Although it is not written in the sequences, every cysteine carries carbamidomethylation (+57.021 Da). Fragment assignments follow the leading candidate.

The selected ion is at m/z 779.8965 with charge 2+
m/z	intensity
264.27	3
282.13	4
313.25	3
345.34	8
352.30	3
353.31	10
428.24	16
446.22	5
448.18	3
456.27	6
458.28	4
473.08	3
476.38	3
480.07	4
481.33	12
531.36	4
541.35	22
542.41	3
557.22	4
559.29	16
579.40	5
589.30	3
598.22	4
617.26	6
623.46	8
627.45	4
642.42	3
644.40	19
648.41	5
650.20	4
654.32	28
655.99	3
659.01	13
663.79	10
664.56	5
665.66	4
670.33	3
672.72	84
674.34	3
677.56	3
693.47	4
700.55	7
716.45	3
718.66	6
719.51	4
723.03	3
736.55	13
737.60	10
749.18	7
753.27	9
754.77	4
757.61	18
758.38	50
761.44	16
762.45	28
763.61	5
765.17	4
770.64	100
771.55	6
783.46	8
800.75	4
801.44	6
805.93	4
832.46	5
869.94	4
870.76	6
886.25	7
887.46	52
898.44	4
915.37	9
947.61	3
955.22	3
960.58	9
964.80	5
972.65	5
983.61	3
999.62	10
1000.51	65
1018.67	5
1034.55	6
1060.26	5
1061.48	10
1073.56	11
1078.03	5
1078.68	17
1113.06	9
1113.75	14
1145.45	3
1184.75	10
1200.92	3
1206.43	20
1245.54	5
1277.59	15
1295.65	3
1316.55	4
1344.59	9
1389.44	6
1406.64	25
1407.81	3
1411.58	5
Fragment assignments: 264.27 [y2-H2O], 282.13 [y2], 353.31 [y3], 428.24 [b4-H2O], 446.22 [b4], 481.33 [y4], 531.36 [a5], 541.35 [b5-H2O], 542.41 [b5-H2O isotope], 559.29 [b5], 644.40 [y5], 654.32 [b6-H2O], 672.72 [y11++], 758.38 [y6], 770.64 [p-H2O++], 783.46 [b7-H2O], 801.44 [b7], 887.46 [y7], 898.44 [b8-NH3], 915.37 [b8], 983.61 [y8-NH3], 1000.51 [y8], 1061.48 [b9-NH3], 1078.68 [b9], 1113.75 [y9], 1184.75 [y10], 1206.43 [b10], 1277.59 [b11], 1344.59 [y11], 1406.64 [b12], 1407.81 [b12 isotope]
Proposed peptides:
#1 TICAILENYQAEK[Label:13C(6)], probability 0.99
Modifications: a heavy SILAC label on K13 | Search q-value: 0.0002 | Protein match: Serine--tRNA ligase, cytoplasmic (Sars1, P26638) | Location: 436-448 | Precursor neutral mass: 1557.778 Da

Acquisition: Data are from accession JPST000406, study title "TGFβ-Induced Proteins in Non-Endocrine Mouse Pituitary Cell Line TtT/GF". Sampled organism(s): Mus musculus. Sample conditions: strain: TtT/GF; material: cultured cells; silac mix: vehicle (light) and TGFβ (heavy); fraction: fraction 4. Digestion of the proteins employed trypsin. Tandem mass spectra were obtained on LTQ Orbitrap. Low-resolution MS/MS; allow 0.5 m/z on fragment masses.